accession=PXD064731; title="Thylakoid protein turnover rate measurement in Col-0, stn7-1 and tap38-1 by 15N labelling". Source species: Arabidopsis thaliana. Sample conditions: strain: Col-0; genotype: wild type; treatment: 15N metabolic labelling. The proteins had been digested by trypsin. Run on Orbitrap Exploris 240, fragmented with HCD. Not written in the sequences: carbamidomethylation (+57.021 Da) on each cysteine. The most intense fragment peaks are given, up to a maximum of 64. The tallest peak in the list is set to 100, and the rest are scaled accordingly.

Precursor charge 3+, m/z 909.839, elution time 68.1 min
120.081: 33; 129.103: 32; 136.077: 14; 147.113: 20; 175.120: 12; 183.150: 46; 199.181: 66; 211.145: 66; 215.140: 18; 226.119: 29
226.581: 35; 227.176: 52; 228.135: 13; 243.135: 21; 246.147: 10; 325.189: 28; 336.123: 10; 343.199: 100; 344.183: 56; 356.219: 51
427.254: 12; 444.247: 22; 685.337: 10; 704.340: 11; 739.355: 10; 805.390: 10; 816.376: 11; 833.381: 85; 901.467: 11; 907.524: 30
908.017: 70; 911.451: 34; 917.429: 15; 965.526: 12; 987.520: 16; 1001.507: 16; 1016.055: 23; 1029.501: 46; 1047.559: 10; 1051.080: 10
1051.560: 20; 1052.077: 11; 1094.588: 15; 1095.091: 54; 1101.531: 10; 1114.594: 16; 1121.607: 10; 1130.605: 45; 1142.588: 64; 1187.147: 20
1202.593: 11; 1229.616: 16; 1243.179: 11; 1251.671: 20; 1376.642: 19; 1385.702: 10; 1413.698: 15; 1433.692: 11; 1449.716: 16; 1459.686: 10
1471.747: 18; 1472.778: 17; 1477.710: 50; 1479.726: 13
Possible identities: {"LLELASATDPTVLDKLCASLNINKK": "90%"}
Modifications: only the fixed ones
Elemental formula: C119H207N31O39S
Intensity explained: 18%
Protein: Protein THYLAKOID FORMATION 1, chloroplastic (THF1, Q9SKT0)
Location: 210-234
Taxon: Arabidopsis thaliana
Measured neutral mass: 2726.495 Da
Stretches of unproven order: L4-A5, A7-D9, P10-L16, C17-K24
Peak assignments: 147.113 -> y1, 1047.559 -> y9, 907.524 -> y16(2+), 1051.080 -> y19(2+), 1094.588 -> y20(2+), 227.176 -> b2, 356.219 -> b3, 129.103 -> y1-18, 1121.607 -> y21-17(2+), 199.181 -> a2
Another precursor seems to contribute: GIDRDFEPVLSM[+15.9949]TPLN [z=2] - 246.147 -> y2, 343.199 -> y3, 444.247 -> y4, 704.340 -> b6, 833.381 -> b7, 987.520 -> y9, 1029.501 -> b9, 1142.588 -> b10, 1229.616 -> b11, 1477.710 -> b13